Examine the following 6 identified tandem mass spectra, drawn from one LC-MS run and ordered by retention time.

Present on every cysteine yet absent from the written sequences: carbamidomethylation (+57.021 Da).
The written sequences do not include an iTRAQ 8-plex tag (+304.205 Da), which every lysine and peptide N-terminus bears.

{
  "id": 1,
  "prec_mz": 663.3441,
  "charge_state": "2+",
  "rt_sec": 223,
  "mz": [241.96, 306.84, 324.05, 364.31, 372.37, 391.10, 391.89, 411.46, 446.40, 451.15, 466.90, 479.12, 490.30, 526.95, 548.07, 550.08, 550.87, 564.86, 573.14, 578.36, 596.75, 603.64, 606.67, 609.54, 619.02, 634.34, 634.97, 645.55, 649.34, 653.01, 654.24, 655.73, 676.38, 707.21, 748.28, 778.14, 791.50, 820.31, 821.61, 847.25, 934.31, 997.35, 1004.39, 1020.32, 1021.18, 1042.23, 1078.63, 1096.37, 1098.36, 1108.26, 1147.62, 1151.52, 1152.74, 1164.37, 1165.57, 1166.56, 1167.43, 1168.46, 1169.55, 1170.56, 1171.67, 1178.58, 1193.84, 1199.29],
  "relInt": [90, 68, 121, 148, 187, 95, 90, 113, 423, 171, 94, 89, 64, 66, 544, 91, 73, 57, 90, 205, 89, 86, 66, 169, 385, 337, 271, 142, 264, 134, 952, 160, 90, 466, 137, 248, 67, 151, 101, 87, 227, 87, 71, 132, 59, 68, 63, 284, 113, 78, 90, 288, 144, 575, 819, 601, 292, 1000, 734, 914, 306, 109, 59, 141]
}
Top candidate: SSVENAQMR
Reliability: firm, 99%
Lower-ranked matches: nothing close
Chemical formula: C46[13C]7H92N17[15N]O19S
Error: +1.8 ppm
Backbone bonds with an ion: 6 of 8
Assignments: precursor-H2O 2+ 654.24, b4 707.21, y5 619.02, b8 1151.52, y8 934.31, b3 578.36, a2 451.15, a1 364.31, y6 748.28, b7 1020.32, a3 550.08, b2 479.12, y7 847.25, b7 M+1 1021.18

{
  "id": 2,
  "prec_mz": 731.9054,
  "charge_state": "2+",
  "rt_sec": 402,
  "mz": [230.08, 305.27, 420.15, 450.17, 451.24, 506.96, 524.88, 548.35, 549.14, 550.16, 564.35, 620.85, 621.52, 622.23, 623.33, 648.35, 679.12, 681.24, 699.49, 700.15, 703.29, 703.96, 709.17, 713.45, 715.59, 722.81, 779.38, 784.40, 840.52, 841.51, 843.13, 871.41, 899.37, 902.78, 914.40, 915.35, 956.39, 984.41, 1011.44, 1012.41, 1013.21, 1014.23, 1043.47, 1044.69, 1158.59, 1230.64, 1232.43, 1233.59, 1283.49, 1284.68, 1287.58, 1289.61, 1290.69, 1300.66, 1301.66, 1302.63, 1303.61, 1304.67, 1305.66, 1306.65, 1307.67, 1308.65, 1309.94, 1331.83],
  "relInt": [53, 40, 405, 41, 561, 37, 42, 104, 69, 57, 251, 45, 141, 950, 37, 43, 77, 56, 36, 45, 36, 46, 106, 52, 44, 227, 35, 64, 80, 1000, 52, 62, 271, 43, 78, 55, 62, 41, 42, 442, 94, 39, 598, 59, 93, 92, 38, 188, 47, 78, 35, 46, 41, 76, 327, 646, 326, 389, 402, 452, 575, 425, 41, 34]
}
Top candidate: DSDGGYIK
Reliability: firm, 99%
Lower-ranked matches: nothing close
Chemical formula: C50[13C]14H103N15[15N]2O21
Error: +2.6 ppm
Backbone bonds with an ion: 6 of 7
Assignments: y5 841.51, b3 622.23, y7 1043.47, y1 451.24, b7 1012.41, b1 420.15, b6 899.37, y2 564.35, precursor-H2O 2+ 722.81, b7 M+1 1013.21, b4 679.12, y4 784.40, a6 871.41, y6 956.39, a7 984.41, b3 M+1 623.33

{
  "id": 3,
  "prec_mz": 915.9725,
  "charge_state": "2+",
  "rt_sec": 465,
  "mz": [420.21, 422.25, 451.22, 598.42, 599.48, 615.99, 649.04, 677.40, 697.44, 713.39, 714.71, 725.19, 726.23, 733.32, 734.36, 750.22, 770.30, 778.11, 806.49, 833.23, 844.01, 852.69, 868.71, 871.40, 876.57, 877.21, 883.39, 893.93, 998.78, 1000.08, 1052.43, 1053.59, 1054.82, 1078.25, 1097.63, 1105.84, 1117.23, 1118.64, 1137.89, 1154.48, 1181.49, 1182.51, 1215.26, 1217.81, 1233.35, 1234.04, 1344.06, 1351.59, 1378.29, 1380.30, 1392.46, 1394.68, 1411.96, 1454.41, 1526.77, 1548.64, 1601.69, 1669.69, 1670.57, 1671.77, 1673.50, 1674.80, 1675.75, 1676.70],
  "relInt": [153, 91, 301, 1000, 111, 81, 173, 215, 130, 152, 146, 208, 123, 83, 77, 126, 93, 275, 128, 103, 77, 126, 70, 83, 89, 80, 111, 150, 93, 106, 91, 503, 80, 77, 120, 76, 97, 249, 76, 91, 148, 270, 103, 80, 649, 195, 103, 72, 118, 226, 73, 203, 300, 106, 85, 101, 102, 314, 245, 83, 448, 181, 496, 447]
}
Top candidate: DQETPNEDFK
Reliability: firm, 99%
Lower-ranked matches: nothing close
Chemical formula: C65[13C]14H123N19[15N]2O28
Error: +2.6 ppm
Backbone bonds with an ion: 6 of 9
Assignments: y2 598.42, b8 1233.35, y6 1053.59, y1 451.22, y9 1411.96, b7 1118.64, b3 677.40, y9-NH3 1394.68, b1 420.21, y3 713.39, y2 M+1 599.48, y7 1154.48

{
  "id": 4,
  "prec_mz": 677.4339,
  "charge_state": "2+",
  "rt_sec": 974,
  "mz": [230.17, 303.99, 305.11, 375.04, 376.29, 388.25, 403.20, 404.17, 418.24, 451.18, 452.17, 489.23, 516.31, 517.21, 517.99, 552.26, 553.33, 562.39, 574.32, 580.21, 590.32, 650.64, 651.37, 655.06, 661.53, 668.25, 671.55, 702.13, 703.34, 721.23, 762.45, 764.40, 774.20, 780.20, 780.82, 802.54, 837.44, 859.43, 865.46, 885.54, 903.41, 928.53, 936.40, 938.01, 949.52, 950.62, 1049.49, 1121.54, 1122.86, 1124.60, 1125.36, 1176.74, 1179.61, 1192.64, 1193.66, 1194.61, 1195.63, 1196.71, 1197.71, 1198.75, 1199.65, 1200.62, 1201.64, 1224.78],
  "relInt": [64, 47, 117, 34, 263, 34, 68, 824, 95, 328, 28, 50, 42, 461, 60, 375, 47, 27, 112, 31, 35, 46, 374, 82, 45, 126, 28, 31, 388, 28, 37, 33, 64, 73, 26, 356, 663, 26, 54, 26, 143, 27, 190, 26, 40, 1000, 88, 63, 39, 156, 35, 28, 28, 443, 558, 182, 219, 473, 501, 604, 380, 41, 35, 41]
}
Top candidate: VLGEVTK
Reliability: firm, 99%
Lower-ranked matches: nothing close
Chemical formula: C47[13C]14H108N14[15N]2O17
Error: +3.2 ppm
Backbone bonds with an ion: 6 of 6
Assignments: y6 950.62, b1 404.17, y5 837.44, b2 517.21, b4 703.34, y2 552.26, y3 651.37, b5 802.54, y1 451.18, a1 376.29, b6 903.41, precursor-H2O 2+ 668.25, b3 574.32, a2 489.23, y2 M+1 553.33, y4-H2O 762.45, y1 M+1 452.17, b6-H2O 885.54

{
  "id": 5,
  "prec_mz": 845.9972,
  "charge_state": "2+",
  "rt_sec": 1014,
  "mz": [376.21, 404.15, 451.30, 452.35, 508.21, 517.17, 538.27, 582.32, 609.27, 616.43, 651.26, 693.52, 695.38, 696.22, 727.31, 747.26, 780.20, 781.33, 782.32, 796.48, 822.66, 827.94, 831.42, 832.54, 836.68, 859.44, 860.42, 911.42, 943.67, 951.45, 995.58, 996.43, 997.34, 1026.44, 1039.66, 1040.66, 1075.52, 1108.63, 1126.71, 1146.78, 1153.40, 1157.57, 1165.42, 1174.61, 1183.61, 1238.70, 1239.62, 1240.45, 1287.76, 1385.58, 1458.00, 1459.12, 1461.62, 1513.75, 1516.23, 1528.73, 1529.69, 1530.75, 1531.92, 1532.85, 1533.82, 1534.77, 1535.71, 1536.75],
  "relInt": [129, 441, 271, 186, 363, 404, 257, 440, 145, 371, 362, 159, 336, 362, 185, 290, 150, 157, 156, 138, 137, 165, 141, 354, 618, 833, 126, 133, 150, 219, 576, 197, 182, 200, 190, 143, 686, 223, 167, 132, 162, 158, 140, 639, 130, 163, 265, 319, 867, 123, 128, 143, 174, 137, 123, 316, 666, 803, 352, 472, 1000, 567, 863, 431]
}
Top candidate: VIVTDYSTGK
Reliability: firm, 99%
Lower-ranked matches: nothing close
Chemical formula: C62[13C]14H127N17[15N]2O23
Error: +2.1 ppm
Backbone bonds with an ion: 8 of 9
Assignments: y9 1287.76, y5 859.44, y7 1075.52, y8 1174.61, precursor-H2O 2+ 836.68, b6 995.58, b1 404.15, b2 517.17, b3 616.43, y2 508.21, y4 696.22, b5 832.54, b9 1240.45, y1 451.30, y7 2+ 538.27, b6 M+1 996.43, y8-NH3 1157.57, y3 609.27, b8 1183.61, a1 376.21, y5 M+1 860.42

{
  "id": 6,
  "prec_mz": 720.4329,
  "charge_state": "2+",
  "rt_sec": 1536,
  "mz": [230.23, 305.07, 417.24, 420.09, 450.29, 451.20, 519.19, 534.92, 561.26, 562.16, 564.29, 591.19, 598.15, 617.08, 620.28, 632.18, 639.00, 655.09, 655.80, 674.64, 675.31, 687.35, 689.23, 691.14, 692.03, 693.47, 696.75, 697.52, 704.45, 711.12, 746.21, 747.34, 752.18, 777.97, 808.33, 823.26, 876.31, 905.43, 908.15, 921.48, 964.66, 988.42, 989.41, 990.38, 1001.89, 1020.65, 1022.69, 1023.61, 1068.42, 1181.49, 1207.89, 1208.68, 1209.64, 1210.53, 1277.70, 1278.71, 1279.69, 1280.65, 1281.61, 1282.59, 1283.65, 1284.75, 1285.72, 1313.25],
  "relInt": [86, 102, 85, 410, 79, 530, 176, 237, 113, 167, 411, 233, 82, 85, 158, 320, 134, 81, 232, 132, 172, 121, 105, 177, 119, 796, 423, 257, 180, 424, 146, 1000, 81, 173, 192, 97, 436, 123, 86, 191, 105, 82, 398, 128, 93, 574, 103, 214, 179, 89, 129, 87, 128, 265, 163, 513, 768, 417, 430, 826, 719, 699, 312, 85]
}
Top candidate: DVLDELK
Reliability: firm, 99%
Lower-ranked matches: nothing close
Chemical formula: C50[13C]14H110N14[15N]2O20
Error: +1.4 ppm
Backbone bonds with an ion: 6 of 6
Assignments: b4 747.34, y3 693.47, y6 1020.65, y1 451.20, b5 876.31, precursor-H2O 2+ 711.12, y2 564.29, b1 420.09, b6 989.41, b3 632.18, y4 808.33, y5 921.48, b2 519.19, y3-H2O 675.31, b6 M+1 990.38

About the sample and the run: This sample is of Saccharomyces cerevisiae origin. Yeast digests labelled with TMTpro following the SL-TMT protocol; analysed on Orbitrap Fusion/Fusion Lumos by real-time search SPS-MS3 or high-resolution MS2. Protein digestion was performed with trypsin. The experiment used CID for fragmentation. Fragments were measured at unit resolution, so match them within 0.5 m/z.